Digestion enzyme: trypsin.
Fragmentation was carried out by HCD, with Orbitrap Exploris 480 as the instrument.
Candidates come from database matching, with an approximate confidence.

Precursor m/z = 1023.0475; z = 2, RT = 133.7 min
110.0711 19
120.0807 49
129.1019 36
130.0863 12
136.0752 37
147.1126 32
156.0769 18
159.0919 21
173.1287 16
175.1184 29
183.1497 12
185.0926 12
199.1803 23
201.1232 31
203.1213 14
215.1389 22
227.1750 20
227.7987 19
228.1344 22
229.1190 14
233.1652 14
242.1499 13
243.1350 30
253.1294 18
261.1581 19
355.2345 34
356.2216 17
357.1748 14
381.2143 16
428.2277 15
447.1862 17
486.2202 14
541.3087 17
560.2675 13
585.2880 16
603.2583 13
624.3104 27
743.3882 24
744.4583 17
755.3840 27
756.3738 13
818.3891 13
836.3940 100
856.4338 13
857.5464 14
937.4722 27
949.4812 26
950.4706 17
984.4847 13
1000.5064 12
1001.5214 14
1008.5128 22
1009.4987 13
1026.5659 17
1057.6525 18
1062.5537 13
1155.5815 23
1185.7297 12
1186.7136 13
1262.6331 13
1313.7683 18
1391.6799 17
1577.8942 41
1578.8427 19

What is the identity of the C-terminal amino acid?
Lysine, written K.

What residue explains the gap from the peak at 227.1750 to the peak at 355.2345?
That is a gap of 128.0595, so it matches glutamine (Q) (residue mass 128.0586).

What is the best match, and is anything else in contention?
LIQWLEAEIIPDGWFSK - 0.90

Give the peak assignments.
[(120.0807, "immonium F"), (129.1019, "y1-H2O"), (130.0863, "y1-NH3"), (147.1126, "y1"), (159.0919, "immonium W"), (199.1803, "a2"), (227.1750, "b2"), (355.2345, "b3"), (381.2143, "y3"), (428.2277, "IQW internal"), (541.3087, "b4"), (603.2583, "PDGWF internal"), (624.3104, "y5"), (818.3891, "y7-H2O"), (836.3940, "y7"), (949.4812, "y8"), (1062.5537, "y9"), (1262.6331, "y11"), (1391.6799, "y12")]
Further peaks fit a co-eluting peptide: DLQEVIELTKDLLSTQPSETLASSDSFASTQPTHSWK, charge 4, m/z 1023.26; its peaks: b2 229.1190, b3 357.1748, b4 486.2202, b5 585.2880, y6 755.3840, y8 984.4847